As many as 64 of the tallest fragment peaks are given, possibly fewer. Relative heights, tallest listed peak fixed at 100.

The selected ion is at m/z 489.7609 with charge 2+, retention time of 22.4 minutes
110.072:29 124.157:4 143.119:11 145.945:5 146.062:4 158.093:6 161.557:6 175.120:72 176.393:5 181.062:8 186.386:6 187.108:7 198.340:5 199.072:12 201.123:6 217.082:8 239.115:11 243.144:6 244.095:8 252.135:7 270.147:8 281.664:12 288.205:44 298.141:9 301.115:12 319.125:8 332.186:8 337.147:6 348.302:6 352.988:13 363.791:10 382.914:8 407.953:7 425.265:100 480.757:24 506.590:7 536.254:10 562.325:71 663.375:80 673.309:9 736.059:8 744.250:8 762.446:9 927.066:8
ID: ESVTHHIR, very high
Modified residues: none | Molecular formula: C41H67N15O13 | Intensity explained: 74% | Bond coverage: 6 of 7 | Source protein: Guanine nucleotide-binding protein-like 1 (GNL1, P36915) | Protein positions: 54-61 | Taxon: Homo sapiens | Observed mass: 977.507 Da | Residues whose order the peaks leave open: E1-S2
Fragment assignments:
110.072	immonium H
158.093	y1-NH3
175.120	y1
187.108	internal SV
199.072	b2-H2O
201.123	internal VT
217.082	b2
239.115	internal TH
281.664	y4++
288.205	y2
298.141	b3-H2O
332.186	y5++
425.265	y3
480.757	precursor-H2O++
536.254	b5-H2O
562.325	y4
663.375	y5
673.309	b6-H2O
762.446	y6

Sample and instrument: This sample is of Homo sapiens origin. Precursors were fragmented using HCD.